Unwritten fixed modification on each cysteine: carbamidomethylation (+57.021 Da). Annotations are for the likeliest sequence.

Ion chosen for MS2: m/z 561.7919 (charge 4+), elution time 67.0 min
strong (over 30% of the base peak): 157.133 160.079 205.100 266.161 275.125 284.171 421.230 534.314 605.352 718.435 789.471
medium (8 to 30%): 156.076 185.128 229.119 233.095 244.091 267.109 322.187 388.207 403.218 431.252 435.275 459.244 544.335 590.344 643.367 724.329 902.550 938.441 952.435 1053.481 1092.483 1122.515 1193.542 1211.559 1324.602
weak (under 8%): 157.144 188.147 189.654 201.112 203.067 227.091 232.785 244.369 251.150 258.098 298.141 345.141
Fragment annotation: 284.171 [y2]; 421.230 [y3]; 534.314 [y4]; 605.352 [y5]; 718.435 [y6]; 789.471 [y7]; 902.550 [y8]; 233.095 [b2]; 266.161 [y2-H2O]; 403.218 [y3-H2O]; 205.100 [a2]; 157.133 [AL-CO internal]; 185.128 [AL internal]; 203.067 [DS internal]; 229.119 [LD internal]; 244.091 [DQ internal]; 251.150 [LH internal]; 267.109 [HE internal]; 275.125 [HH internal]; 322.187 [ALH internal]; 345.141 [TDQ internal]; 388.207 [LHH internal]; 435.275 [LALH internal]; 459.244 [ALHH internal]
Interpretation: MTDQLHETLDSALALALHHK (45%); else MTDQLHETLDSAIALALHHK (45%)
Neutral mass: 2243.138 Da

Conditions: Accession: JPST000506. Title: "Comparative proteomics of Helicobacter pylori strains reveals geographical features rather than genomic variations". Recorded for this sample: organism: Helicobacter pylori. The proteins underwent trypsin digestion.